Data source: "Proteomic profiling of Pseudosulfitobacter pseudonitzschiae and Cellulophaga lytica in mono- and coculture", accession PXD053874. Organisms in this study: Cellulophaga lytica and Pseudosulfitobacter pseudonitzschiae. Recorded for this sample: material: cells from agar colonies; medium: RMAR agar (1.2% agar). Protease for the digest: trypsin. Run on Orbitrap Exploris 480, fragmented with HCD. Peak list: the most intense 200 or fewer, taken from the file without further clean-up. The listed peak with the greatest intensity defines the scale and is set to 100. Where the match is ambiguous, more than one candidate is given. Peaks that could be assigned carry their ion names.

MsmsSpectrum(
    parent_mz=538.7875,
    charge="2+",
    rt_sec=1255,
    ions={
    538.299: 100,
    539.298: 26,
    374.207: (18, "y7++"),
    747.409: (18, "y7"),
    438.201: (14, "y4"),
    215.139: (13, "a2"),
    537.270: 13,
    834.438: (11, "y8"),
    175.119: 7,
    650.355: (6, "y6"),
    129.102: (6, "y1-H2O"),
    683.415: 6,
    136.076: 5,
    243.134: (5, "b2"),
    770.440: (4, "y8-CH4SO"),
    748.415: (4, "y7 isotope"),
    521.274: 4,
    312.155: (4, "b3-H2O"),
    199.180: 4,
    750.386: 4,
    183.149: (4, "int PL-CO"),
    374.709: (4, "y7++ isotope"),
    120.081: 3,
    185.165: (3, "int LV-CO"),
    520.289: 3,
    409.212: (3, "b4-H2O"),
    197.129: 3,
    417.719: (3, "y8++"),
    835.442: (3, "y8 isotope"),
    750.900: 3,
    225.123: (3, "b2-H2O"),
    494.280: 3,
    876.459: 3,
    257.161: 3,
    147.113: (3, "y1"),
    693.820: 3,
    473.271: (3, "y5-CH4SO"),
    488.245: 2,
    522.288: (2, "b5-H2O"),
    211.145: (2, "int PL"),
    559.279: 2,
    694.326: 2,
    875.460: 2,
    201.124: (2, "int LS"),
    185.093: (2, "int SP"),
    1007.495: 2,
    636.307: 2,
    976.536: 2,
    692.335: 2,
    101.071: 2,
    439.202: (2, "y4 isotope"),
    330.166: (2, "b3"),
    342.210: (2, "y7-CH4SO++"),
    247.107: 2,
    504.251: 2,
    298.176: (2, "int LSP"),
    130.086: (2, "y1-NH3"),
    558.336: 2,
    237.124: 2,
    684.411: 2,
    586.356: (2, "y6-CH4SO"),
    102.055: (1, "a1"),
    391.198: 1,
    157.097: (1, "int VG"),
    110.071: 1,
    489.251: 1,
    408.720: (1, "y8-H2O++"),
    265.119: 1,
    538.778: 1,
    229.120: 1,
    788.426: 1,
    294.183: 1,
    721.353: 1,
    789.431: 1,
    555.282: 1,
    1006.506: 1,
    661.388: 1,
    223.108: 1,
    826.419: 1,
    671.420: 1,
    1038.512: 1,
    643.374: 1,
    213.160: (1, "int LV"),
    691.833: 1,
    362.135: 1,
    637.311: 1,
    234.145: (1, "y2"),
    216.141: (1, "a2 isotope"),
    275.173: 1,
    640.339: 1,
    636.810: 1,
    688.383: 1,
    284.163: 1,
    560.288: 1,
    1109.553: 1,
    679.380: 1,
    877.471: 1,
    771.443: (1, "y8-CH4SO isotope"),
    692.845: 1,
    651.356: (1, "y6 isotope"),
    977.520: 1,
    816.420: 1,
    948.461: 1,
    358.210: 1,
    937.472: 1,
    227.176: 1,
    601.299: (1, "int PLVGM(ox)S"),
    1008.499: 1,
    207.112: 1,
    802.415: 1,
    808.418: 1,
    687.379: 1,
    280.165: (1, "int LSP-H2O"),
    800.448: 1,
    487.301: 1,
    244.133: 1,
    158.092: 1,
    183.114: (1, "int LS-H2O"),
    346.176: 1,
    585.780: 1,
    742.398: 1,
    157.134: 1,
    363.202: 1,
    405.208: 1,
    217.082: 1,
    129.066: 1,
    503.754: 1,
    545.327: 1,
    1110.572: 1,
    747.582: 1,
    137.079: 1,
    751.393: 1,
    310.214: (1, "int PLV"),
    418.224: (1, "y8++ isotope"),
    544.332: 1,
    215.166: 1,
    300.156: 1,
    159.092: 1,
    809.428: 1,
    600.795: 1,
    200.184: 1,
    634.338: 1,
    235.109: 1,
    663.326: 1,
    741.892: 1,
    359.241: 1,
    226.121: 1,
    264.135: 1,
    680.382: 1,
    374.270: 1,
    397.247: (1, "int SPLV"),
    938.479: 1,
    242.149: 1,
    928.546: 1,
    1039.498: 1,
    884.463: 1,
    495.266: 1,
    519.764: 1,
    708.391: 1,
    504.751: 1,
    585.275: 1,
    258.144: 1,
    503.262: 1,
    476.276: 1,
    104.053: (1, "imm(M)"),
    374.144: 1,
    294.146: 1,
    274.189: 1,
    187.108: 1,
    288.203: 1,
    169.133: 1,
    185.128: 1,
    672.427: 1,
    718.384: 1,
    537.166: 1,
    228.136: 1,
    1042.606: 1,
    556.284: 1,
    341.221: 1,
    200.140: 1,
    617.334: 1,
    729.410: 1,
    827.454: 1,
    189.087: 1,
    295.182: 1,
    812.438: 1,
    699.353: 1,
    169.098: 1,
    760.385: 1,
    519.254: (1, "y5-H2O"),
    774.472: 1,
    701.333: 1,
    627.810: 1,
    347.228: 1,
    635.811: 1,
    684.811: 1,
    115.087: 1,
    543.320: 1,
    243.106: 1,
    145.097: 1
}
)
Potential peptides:
1. ELSPLVGM(ox)SK - 99%
PTMs: oxidation on M8; Chemical formula: C46H81N11O16S; Matched intensity: 35%; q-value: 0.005; Protein match: Small ribosomal subunit protein uS3 (rpsC, F0REZ8); Protein positions: 211-220; Order not shown by the fragments: E1-L2, L5-V6, G7-M8
Likely interfering peptide: IDVDKNKELAQALR, 3+, precursor 538.31. Ions: 175.119 is y1 | 229.120 is b2 | 288.203 is y2 | 359.241 is y3 | 487.301 is y4 | 558.336 is y5 | 671.420 is y6 | 1042.606 is y9